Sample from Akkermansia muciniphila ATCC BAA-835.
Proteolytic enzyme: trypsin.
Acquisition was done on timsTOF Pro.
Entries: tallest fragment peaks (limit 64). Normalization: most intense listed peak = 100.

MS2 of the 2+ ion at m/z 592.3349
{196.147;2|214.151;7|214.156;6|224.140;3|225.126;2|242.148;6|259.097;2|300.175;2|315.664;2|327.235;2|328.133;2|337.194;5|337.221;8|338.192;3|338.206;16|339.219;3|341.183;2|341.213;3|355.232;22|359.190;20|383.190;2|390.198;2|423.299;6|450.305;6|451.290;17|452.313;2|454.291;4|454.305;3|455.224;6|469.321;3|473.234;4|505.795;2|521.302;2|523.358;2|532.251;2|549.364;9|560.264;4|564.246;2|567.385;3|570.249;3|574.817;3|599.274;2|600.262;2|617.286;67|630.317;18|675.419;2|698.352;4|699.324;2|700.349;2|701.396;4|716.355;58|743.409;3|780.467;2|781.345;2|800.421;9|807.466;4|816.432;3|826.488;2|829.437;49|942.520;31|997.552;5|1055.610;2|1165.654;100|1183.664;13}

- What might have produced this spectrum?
  QLILVGSNPDK (prob. 99%)

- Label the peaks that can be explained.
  {"y3+": 359.190, "y4+": 473.234, "y5+": 560.264, "y6+": 617.286, "y7+": 716.355, "y8+": 829.437, "y9+": 942.520, "y10+": 1055.610, "b2+": 242.148, "b3+": 355.232, "b5+": 567.385, "y3-H2O+": 341.183, "y4-H2O+": 455.224, "y6-H2O+": 599.274, "y6-NH3+": 600.262, "y7-NH3+": 699.324, "b2-H2O+": 224.140, "b3-H2O+": 337.221, "b3-NH3+": 338.206, "b4-H2O+": 450.305, "b4-NH3+": 451.290, "b8-H2O+": 807.466, "a2+": 214.156, "a3+": 327.235, "p+": 1183.664}

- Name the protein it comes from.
  Phosphoribosylformylglycinamidine synthase subunit PurL (purL, B2UP02), residues 534 to 544.

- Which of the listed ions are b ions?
  b2, b3 and b5.